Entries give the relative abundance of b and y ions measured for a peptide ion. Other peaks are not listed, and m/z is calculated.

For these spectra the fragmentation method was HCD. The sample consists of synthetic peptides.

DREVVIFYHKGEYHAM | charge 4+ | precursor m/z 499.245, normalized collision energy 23
150.058 15 y1
221.095 3 y2
250.627 1 b4^2
300.161 5 b5^2
356.703 2 b6^2
379.171 3 y9^3
401.178 7 b3
428.194 15 y10^3
430.237 2 b7^2
465.889 25 y11^3
486.721 10 y8^2
500.246 55 b4
521.218 2 y4
568.253 31 y9^2
591.962 6 b14^3
599.315 68 b5
615.641 6 b15^3
641.787 100 y10^2
644.346 1 b10^2
698.329 63 y11^2
707.282 3 y6
712.399 14 b6
747.864 6 y12^2
835.377 2 y7
859.467 2 b7
972.436 1 y8

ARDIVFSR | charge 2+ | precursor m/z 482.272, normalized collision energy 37
175.119 74 y1
228.146 20 b2
262.151 16 y2
343.172 45 b3
409.219 39 y3
446.754 12 y7^2
456.257 36 b4
508.288 61 y4
555.325 71 b5
621.372 65 y5
702.393 33 b6
736.399 100 y6
789.425 16 b7

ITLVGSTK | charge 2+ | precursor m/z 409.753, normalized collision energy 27
147.113 2 y1
215.139 33 b2
248.160 5 y2
302.687 1 y6^2
328.223 1 b3
335.193 5 y3
353.211 1 y7^2
392.214 27 y4
491.282 38 y5
604.366 100 y6
705.414 86 y7

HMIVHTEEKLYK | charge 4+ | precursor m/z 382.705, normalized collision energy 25
147.113 100 y1
212.134 12 y3^2
269.107 37 b2
309.663 29 b5^2
310.176 49 y2
340.703 16 y5^2
349.854 16 y8^3
360.187 63 b6^2
382.191 63 b3
382.877 2 y9^3
405.224 4 y6^2
423.260 35 y3
424.708 37 b7^2
455.748 41 y7^2
461.236 22 b11^3
464.251 8 y11^3
481.259 45 b4
489.229 37 b8^2
524.277 22 y8^2
551.355 4 y4
553.277 18 b9^2
573.811 10 y9^2
618.318 6 b5
630.353 8 y10^2
680.398 10 y5
809.440 2 y6
848.408 6 b7

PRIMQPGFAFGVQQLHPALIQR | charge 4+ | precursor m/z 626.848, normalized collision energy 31
175.119 8 y1
254.161 4 b2
303.178 6 y2
313.676 17 b5^2
349.221 6 y6^2
362.202 9 b6^2
367.245 2 b3
390.713 31 b7^2
416.262 7 y3
417.751 7 y7^2
434.926 1 y11^3
464.247 23 b8^2
474.293 2 y8^2
498.286 16 b4
499.766 16 b9^2
502.956 8 y13^3
529.346 6 y4
538.322 5 y9^2
573.300 3 b10^2
600.383 4 y5
601.811 3 b11^2
602.352 18 y10^2
626.344 72 b5
627.016 27 y17^3
651.886 16 y11^2
680.396 88 y12^2
697.436 100 y6
753.931 75 y13^2
780.419 48 b7
789.449 51 y14^2
834.494 46 y7
862.983 14 y15^2
891.494 14 y16^2
927.487 16 b8
940.021 5 y17^2
947.578 14 y8
998.524 21 b9
1075.637 10 y9
1202.614 1 b11
1203.696 6 y10
1359.786 2 y12